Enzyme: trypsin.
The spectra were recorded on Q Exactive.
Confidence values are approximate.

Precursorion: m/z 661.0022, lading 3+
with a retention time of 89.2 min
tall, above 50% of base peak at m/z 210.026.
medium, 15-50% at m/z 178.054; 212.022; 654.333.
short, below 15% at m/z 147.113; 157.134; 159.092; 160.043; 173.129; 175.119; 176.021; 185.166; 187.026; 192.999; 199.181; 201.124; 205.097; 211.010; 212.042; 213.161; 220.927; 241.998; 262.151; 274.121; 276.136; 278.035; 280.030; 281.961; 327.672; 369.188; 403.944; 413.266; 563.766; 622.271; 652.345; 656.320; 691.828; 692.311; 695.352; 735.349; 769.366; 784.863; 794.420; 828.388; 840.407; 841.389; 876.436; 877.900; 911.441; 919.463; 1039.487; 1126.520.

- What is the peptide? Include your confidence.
  LVISWANASQAADPASHSR, 0.99

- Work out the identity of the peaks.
  immonium W at 159.092 | y1 at 175.119 | a2 at 185.166 | b2 at 213.161 | y2 at 262.151 | y6++ at 327.672 | y11++ at 563.766 | y6 at 654.333 | y14++ at 691.828 | y7 at 769.366 | y15++ at 784.863 | y16++ at 828.388 | y8 at 840.407 | y9 at 911.441 | y10 at 1039.487 | y11 at 1126.520

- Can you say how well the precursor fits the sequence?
  Error in ppm: +1.7 (calculated m/z 661.0011).

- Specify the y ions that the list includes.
  y1, y2, y6, y7, y8, y9, y10, y11, y14, y15 and y16.